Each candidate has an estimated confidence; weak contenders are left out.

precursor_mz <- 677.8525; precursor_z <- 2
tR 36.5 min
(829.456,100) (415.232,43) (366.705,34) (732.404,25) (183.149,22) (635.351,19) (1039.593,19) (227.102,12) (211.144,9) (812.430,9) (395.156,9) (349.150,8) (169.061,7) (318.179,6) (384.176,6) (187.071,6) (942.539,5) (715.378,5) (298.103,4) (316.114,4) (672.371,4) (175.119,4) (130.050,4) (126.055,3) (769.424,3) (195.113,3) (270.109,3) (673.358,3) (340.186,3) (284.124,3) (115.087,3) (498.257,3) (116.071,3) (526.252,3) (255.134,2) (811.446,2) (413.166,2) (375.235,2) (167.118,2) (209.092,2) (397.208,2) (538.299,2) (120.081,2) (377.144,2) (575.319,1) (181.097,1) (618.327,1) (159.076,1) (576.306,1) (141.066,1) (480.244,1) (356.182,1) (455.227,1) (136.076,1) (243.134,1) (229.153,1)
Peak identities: 175.119 (y(1) +R) | 375.235 (y(3) +SL) | 538.299 (y(4) +Y) | 635.351 (y(5) +P) | 732.404 (y(6) +P) | 366.705 (y(6) 2+) | 829.456 (y(7) +P) | 415.232 (y(7) 2+) | 942.539 (y(8) +L) | 1039.593 (y(9) +P) | 187.071 (b(2) +EG) | 316.114 (b(3) +E) | 413.166 (b(4) +P) | 526.252 (b(5) +L) | 618.327 (y(5)-NH3) | 715.378 (y(6)-NH3) | 811.446 (y(7)-H2O) | 812.430 (y(7)-NH3) | 576.306 (y(10)-NH3 2+) | 169.061 (b(2)-H2O) | 298.103 (b(3)-H2O) | 395.156 (b(4)-H2O) | 159.076 (a(2)) | 498.257 (a(5)) | 167.118 (int PP-CO) | 183.149 (int PL-CO) | 195.113 (int PP) | 209.092 (int EP-H2O) | 211.144 (int PL) | 227.102 (int EP) | 284.124 (int GEP) | 340.186 (int EPL) | 397.208 (int GEPL) | 455.227 (int PPPY) | 136.076 (imm(Y))
First choice: EGEPLPPPYSLR
ID confidence: 0.99
Modified residues: none | Formula: C62H95N15O19 | Monoisotopic mass: 1353.6929 Da | Intensity explained: 86% | Cleavages seen: 9 of 11 | Observed mass: 1353.690 Da | Stretches of unproven order: E1-G2, S10-L11

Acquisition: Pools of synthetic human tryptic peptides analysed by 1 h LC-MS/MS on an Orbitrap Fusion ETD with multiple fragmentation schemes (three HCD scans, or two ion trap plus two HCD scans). Experimental condition: run type: standard. Method used for fragmentation: HCD. Material: synthetic peptides.